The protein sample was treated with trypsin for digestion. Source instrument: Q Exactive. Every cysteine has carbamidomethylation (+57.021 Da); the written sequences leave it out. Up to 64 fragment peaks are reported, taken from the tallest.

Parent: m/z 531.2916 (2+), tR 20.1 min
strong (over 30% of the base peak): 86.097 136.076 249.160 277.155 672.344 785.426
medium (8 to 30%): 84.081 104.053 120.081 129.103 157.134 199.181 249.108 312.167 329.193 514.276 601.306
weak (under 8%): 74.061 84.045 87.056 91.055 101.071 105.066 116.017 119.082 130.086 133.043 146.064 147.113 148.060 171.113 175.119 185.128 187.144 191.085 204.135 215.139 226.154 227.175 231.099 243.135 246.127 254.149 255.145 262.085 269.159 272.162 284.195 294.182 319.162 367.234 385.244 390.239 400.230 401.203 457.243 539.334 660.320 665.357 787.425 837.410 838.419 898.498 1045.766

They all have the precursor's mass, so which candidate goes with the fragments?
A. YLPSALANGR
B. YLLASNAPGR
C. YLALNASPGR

Answer: B
Matched fragment ions of the b and y series: 4 for A, 9 for B and 6 for C.

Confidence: 99%
Fragment matches:
86.10 immonium L/I
87.06 immonium N
136.08 immonium Y
157.13 internal-LA-CO
175.12 y1
185.13 internal-LA
199.18 internal-LL-CO
227.18 internal-LL
249.16 a2
254.15 internal-LAS-H2O
272.16 internal-LAS
277.16 b2
312.17 y3-NH3
329.19 y3
385.24 internal-LLAS
390.24 b3
400.23 y4
514.28 y5
601.31 y6
672.34 y7
785.43 y8